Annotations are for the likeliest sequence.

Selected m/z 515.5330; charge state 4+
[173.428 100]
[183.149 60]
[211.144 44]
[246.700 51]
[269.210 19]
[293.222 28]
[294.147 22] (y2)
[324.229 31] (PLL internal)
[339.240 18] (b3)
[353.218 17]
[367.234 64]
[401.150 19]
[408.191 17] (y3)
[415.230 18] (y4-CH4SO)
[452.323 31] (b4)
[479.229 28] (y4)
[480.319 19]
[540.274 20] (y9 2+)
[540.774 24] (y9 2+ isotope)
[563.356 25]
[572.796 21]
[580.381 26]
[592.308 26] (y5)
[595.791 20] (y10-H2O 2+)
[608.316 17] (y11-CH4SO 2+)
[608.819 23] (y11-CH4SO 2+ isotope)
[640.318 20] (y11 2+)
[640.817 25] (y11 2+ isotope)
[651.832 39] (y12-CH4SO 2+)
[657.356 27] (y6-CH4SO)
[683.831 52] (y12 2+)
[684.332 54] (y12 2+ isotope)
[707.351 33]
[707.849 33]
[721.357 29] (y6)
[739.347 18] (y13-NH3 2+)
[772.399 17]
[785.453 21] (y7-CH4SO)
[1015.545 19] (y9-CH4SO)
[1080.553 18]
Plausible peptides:
- IKPLLQSAETEKELANM[Oxidation]K, 98%
Modifications: oxidation on M17 | Calculated mass: 2058.1031 Da | Precursor mass error: -0.1 ppm | Neutral mass: 2058.103 Da | Order not fixed by the main ion series: I1-P3, L5-Q6, A8-E9, T10-K12, M17-K18

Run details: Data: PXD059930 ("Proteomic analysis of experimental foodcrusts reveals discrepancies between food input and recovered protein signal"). The digesting enzyme was trypsin. The mass spectrometer used was Orbitrap Fusion, with HCD as the fragmentation method.